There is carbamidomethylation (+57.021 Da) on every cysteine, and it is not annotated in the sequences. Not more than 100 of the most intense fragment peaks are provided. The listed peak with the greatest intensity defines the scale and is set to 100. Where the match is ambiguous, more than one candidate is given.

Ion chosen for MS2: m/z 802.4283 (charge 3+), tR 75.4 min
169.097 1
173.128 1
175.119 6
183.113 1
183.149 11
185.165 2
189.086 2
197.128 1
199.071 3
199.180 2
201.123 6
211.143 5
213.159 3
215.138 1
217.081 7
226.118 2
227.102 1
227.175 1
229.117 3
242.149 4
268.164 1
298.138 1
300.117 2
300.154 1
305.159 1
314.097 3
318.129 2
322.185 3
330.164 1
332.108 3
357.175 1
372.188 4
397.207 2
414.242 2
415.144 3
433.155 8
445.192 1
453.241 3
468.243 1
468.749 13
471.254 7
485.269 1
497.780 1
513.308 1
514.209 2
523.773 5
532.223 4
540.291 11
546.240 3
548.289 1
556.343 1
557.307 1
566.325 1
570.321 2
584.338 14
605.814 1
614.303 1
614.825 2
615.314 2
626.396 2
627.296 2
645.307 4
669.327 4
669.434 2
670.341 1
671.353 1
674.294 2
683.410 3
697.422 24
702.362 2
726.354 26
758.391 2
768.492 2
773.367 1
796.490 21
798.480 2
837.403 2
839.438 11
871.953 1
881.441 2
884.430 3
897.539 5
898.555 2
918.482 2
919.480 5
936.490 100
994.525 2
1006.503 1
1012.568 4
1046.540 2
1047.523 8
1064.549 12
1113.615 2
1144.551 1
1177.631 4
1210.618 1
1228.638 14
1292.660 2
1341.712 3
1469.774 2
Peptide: AGDKVLIVTDTDLQPLGEAFFR (prob. 99%)
Modified residues: none
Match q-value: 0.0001
Observed mass: 2404.263 Da
Order not fixed by the main ion series: A1-K4, A19-F20
Peak assignments: 175.119 y(1) +R, 322.185 y(2) +F, 540.291 y(4) +AF, 669.327 y(5) +E, 726.354 y(6) +G, 839.438 y(7) +L, 936.490 y(8) +P, 468.749 y(8)(2+), 1064.549 y(9) +Q, 1177.631 y(10) +L, 1292.660 y(11) +D, 372.188 b(4), 471.254 b(5) +V, 584.338 b(6) +L, 697.422 b(7) +I, 796.490 b(8) +V, 897.539 b(9) +T, 1012.568 b(10) +D, 1113.615 b(11) +T, 557.307 b(11)(2+), 1228.638 b(12) +D, 614.825 b(12)(2+), 1341.712 b(13) +L, 1469.774 b(14) +Q, 305.159 y(2)-NH3, 918.482 y(8)-H2O, 1046.540 y(9)-H2O, 1047.523 y(9)-NH3, 523.773 y(9)-H2O(2+), 453.241 b(5)-H2O, 566.325 b(6)-H2O, 497.780 b(10)-H2O(2+), 1210.618 b(12)-H2O, 605.814 b(12)-H2O(2+), 556.343 a(6), 768.492 a(8), 173.128 int(VT-CO), 183.113 int(VT-H2O), 183.149 int(PL-CO), 185.165 int(VL-CO), 189.086 int(TD-CO), 199.071 int(TD-H2O), 199.180 int(LI-CO), 201.123 int(VT), 211.143 int(PL), 213.159 int(VL), 217.081 int(TD), 226.118 int(QP), 227.175 int(LI), 229.117 int(DL), 242.149 int(LQ), 268.164 int(PLG), 300.117 int(TDT-H2O), 300.154 int(LGE), 314.097 int(DTD-H2O), 318.129 int(TDT), 330.164 int(TDL), 332.108 int(DTD), 357.175 int(DLQ), 397.207 int(PLGE), 433.155 int(TDTD), 445.192 int(DTDL), 468.243 int(PLGEA), 615.314 int(PLGEAF)

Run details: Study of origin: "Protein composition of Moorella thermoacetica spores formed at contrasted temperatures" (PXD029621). The sample under study is from Moorella thermoacetica ATCC 39073. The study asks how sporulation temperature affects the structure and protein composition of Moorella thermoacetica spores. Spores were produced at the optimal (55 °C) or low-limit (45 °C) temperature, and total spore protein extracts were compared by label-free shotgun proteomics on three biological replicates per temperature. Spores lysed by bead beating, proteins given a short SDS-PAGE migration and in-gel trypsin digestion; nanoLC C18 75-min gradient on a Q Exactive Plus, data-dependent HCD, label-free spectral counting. Conditions of this sample: strain: ATCC 39073; material: spores; treatment: sporulation at 55 °C; medium: meat liver agar; extract: total spore protein extract. Protein cleavage by trypsin. The spectra come from Exactive Plus, and fragmentation was by HCD.